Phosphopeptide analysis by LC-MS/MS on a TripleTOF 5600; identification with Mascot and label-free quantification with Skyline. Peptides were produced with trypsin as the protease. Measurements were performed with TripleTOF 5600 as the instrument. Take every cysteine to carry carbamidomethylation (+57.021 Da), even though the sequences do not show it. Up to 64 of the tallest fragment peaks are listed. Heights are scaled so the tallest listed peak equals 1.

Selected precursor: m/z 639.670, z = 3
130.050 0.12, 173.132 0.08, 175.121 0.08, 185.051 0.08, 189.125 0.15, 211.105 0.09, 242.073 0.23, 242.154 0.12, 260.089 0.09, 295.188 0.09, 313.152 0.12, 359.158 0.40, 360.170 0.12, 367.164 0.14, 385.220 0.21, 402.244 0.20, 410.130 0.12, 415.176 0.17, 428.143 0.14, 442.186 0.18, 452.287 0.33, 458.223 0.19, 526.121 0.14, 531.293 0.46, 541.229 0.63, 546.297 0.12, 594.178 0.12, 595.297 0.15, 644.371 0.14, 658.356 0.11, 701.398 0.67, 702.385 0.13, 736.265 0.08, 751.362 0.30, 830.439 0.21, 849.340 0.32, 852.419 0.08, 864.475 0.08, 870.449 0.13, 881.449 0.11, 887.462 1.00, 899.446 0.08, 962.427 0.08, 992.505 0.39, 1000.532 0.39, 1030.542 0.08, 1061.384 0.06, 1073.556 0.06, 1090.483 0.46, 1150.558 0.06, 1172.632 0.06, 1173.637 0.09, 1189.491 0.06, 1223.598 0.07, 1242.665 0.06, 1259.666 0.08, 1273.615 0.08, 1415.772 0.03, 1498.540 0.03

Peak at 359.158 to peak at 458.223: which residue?
The spacing comes out at 99.065. That corresponds to valine (V), residue mass 99.068.

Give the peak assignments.
175.121 -> y1, 402.244 -> y3, 531.293 -> y4, 644.371 -> y5, 701.398 -> y6, 830.439 -> y7, 887.462 -> y8, 1000.532 -> y9, 1172.632 -> y11, 1259.666 -> y12, 260.089 -> b3, 359.158 -> b4, 458.223 -> b5, 1030.542 -> b11, 1273.615 -> b14, 385.220 -> y3-NH3, 870.449 -> y8-NH3, 242.073 -> b3-H2O, 899.446 -> b10-H2O

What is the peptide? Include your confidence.
DSGVVTVSTAIGEGLENLR [99%]

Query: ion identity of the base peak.
m/z 887.462 represents y8, namely the last 8 residues (GEGLENLR), charge 1+.

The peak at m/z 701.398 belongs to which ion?
m/z 701.398 is assigned as y6, that is, the last 6 residues (GLENLR), charge 1+.

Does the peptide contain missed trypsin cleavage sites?
No missed cleavages.